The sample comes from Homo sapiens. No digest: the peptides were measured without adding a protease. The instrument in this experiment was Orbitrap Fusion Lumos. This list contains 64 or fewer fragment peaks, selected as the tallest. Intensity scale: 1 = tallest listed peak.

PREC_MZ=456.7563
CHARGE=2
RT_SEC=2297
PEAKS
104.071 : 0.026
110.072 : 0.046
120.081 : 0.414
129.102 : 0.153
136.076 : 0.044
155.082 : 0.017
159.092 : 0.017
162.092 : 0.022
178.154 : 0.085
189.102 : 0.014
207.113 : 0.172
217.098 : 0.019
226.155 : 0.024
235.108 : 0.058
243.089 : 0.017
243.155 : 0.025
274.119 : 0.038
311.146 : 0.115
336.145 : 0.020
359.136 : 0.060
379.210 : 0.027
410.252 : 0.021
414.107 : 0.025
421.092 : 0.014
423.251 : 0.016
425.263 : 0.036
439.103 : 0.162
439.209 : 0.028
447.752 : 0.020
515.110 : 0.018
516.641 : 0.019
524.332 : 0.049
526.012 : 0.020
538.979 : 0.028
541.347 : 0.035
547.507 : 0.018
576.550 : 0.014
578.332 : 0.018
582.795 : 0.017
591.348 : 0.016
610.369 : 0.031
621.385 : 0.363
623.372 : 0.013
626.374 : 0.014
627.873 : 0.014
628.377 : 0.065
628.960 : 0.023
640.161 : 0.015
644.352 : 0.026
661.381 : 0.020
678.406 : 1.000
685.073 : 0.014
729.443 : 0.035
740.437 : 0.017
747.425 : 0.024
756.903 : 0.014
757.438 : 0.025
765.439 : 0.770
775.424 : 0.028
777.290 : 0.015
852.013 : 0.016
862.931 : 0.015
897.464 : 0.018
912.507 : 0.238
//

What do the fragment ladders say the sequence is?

For precursor m/z 456.7563 and charge 2+: neutral mass 911.498 Da.

Here is the y series, read from the C-terminus and starting from water plus a proton (19.018):
y ion 425.263: +406.245 = residues left unassigned
y ion 524.332: +99.069 = V
y ion 621.385: +97.053 = P
y ion 678.406: +57.021 = G
y ion 765.439: +87.033 = S
Taking the last y ion from MH+ leaves 147.07 = F

With a proton (1.007) as the starting point, the b ladder from the N-terminus reads:
b2 235.108: +234.101 = possibly A + Y, or F + S, or H + P (order not shown)
b ion 644.352: +409.244 = residues left unassigned
b ion 757.438: +113.086 = L/I
Going from the last b ion to the whole peptide (MH+ minus water): 137.06 = H

Joining the ladders at b 644.352 and y 425.263: 156.10 = R

The matched sequence, FSGPVRLH, has a theoretical mass of 911.498 Da. The ladders do not distinguish L from I.

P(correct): 99%
Ion assignments:
m/z 678.41: y6
m/z 765.44: y7
m/z 120.08: immonium F
m/z 621.39: y5
m/z 912.51: precursor
m/z 207.11: a2
m/z 235.11: b2
m/z 524.33: y4
m/z 110.07: immonium H
m/z 274.12: b3-H2O
m/z 425.26: y3
m/z 729.44: a7
m/z 644.35: b6
m/z 757.44: b7
m/z 747.43: y7-H2O
m/z 410.25: internal GPVR
m/z 447.75: precursor-H2O 2+
m/z 661.38: y6-NH3
m/z 217.10: b2-H2O
m/z 155.08: internal GP